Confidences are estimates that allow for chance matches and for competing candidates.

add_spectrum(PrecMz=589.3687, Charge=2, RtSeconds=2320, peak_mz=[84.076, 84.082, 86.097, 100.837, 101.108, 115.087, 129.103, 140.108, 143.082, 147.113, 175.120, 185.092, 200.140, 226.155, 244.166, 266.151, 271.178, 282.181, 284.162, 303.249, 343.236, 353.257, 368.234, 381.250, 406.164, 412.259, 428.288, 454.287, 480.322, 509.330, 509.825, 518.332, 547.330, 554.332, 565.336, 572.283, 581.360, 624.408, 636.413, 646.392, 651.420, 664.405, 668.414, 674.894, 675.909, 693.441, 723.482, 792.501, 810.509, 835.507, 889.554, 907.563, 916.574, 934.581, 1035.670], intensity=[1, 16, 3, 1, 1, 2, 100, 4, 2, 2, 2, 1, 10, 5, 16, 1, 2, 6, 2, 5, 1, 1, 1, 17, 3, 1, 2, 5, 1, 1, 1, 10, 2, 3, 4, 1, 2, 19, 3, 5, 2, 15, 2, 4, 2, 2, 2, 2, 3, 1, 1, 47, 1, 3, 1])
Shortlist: {"AAKPSVPK[Propionyl]VPK": 0.80}
Neutral mass: 1176.723 Da
Ions assigned:
84.082: imm(K-NH3)
101.108: imm(K)
115.087: a2
129.103: y1-H2O
143.082: b2
147.113: y1
226.155: y2-H2O
244.166: y2
266.151: internal PSV-H2O
271.178: b3
284.162: internal PSV
343.236: y3
368.234: b4
381.250: internal VPK[Propionyl]
412.259: internal KPSV
454.287: y8^2
480.322: internal VPK[Propionyl]V
509.330: y9-H2O^2
509.825: y9-NH3^2
518.332: y9^2
554.332: b6
565.336: internal PSVPK[Propionyl]
624.408: y5
664.405: internal PSVPK[Propionyl]V
723.482: y6
792.501: y7-H2O
810.509: y7
835.507: b8
889.554: y8-H2O
907.563: y8
916.574: b9-H2O
934.581: b9
1035.670: y9

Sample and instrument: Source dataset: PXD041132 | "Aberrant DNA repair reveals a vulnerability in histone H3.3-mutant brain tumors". Source organism: Homo sapiens. Experimental condition: strain: U2OS; material: cells (histone gel bands from total extract). Digestion: trypsin. Instrument and fragmentation method: Q Exactive HF, HCD.